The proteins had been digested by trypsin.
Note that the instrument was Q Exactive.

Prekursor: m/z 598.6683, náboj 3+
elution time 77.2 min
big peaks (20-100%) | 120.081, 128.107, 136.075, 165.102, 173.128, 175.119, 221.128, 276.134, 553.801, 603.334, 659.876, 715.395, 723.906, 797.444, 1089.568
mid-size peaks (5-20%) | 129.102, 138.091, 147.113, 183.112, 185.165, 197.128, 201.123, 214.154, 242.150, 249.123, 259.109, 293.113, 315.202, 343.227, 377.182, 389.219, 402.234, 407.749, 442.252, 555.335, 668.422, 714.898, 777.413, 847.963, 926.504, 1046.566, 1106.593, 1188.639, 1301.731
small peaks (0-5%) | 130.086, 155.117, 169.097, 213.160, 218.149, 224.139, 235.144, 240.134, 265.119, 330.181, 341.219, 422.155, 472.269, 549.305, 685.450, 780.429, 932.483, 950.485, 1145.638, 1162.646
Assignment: VTFQLVYEELLQRR (confidence 99%)
Monoisotopic mass: 1792.9836 Da | Explained intensity: 79% | Bonds covered: 10 of 13 | Neutral mass: 1792.983 Da | Order taken from the database: L10-R13
Annotated peaks: y1+ +R at 175.119, y5+ at 685.450, y5++ at 343.227, y6++ +E at 407.749, y7++ +E at 472.269, y8+ +Y at 1106.593, y8++ at 553.801, y9++ +V at 603.334, y10++ +L at 659.876, y11++ +Q at 723.906, y12++ +F at 797.444, y13++ +T at 847.963, b2+ +VT at 201.123, y3-NH3+ at 442.252, y4-NH3+ at 555.335, y5-NH3+ at 668.422, y7-NH3+ at 926.504, y8-NH3+ at 1089.568, y9-NH3+ at 1188.639, y11-H2O++ at 714.898, y11-NH3++ at 715.395, b2-H2O+ at 183.112, b3-H2O+ at 330.181, a2+ at 173.128, internal LV-CO at 185.165, internal LV at 213.160, internal QL-CO at 214.154, internal TF-CO at 221.128, internal QL at 242.150, internal TF at 249.123, internal YE-CO at 265.119, internal FQ at 276.134, internal YE at 293.113, internal QLV at 341.219, internal TFQ at 377.182, internal FQL at 389.219, internal YEE at 422.155, imm(F) at 120.081, imm(Y) at 136.075
Another precursor seems to contribute: EKLEDMGLVDLFSPAK [z=3] - y1+ at 147.113, y2+ at 218.149, y3+ at 315.202, y4+ at 402.234, y5+ at 549.305, y7+ at 777.413